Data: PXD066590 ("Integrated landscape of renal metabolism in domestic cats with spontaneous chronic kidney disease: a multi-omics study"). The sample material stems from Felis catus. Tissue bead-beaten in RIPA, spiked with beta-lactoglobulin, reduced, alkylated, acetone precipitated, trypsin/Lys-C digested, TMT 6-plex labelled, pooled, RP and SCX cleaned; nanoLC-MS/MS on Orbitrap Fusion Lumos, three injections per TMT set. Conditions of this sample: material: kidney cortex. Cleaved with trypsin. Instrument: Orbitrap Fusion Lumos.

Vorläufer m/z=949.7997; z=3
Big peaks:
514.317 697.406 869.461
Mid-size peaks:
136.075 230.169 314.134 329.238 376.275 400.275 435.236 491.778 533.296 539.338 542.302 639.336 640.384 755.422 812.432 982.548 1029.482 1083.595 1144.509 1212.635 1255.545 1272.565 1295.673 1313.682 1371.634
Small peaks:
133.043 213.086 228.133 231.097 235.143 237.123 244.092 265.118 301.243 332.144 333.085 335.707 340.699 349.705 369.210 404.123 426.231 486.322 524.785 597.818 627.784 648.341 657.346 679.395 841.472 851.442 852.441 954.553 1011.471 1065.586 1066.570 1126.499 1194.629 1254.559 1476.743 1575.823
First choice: [TMT6plex]-VANPSGNLTETYVQDC[Carbamidomethyl]GDGTYK[TMT6plex] - secure, 98%
Formula: C116[13C]8H193N29[15N]2O43S
Calculated mass: 2846.3798 Da
Explained intensity: 83%
Protein match: Calponin-homology (CH) domain-containing protein (FLNA, A0ABI7VSR4)
Location: 1297-1318
Observed mass: 2846.377 Da
Order not shown by the fragments: P4-G6, C16-G17
What each peak is:
Imm-C(cam) 133.043
Imm-Y 136.075
internal-TE-H2O 213.086
internal-NL 228.133
intact tag 230.169
internal-TE 231.097
internal-TY-CO 237.123
internal-QD 244.092
internal-TY 265.118
a1 301.243
internal-TET-H2O 314.134
b1 329.238
internal-TET 332.144
internal-DC[Carbamidomethyl]G 333.085
y1 376.275
b2 400.275
internal-QDC[Carbamidomethyl] 404.123
a3 486.322
b3 514.317
y2 539.338
y9-H2O^2+ 627.784
y3 640.384
y4-H2O 679.395
y4 697.406
b6 755.422
y5 812.432
a7 841.472
b7-NH3 852.441
b7 869.461
a8 954.553
b8 982.548
y7-H2O 1011.471
y7 1029.482
b9-H2O 1065.586
b9-NH3 1066.570
b9 1083.595
y8-H2O 1126.499
y8 1144.509
b10-H2O 1194.629
b10 1212.635
y9-H2O 1254.559
y9-NH3 1255.545
y9 1272.565
b11-H2O 1295.673
b11 1313.682
y10 1371.634
b12 1476.743
b13 1575.823